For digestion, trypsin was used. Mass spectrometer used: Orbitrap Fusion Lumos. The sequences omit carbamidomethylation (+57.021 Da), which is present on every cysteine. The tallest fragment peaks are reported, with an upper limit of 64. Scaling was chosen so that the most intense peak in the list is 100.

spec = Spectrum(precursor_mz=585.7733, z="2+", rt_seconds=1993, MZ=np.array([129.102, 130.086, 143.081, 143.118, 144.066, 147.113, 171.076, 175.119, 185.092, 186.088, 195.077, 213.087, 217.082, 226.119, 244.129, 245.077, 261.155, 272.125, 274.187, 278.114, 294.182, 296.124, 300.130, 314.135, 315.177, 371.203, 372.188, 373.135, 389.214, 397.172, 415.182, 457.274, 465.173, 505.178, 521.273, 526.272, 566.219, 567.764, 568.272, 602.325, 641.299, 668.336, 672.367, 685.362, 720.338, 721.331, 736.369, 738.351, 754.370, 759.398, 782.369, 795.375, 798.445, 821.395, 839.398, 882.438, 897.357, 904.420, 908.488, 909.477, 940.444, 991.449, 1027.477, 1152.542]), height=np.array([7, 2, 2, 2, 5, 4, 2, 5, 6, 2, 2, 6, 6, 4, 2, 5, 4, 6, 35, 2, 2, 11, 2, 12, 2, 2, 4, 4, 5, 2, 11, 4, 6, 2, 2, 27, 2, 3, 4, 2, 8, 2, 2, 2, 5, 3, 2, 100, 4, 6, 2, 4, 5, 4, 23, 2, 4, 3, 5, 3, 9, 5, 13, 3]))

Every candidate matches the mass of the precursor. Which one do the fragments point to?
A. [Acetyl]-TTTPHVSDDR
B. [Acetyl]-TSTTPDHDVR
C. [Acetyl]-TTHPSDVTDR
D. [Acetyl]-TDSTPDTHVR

[Acetyl]-TSTTPDHDVR, labeled B.

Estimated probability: 0.99
Ions assigned: 175.119 -> y(1), 274.187 -> y(2), 389.214 -> y(3), 526.272 -> y(4), 641.299 -> y(5), 738.351 -> y(6), 839.398 -> y(7), 940.444 -> y(8), 1027.477 -> y(9), 144.066 -> b(1), 897.357 -> b(8), 371.203 -> y(3)-H2O, 372.188 -> y(3)-NH3, 720.338 -> y(6)-H2O, 721.331 -> y(6)-NH3, 821.395 -> y(7)-H2O, 213.087 -> b(2)-H2O, 314.135 -> b(3)-H2O, 415.182 -> b(4)-H2O, 465.173 -> internal PDHD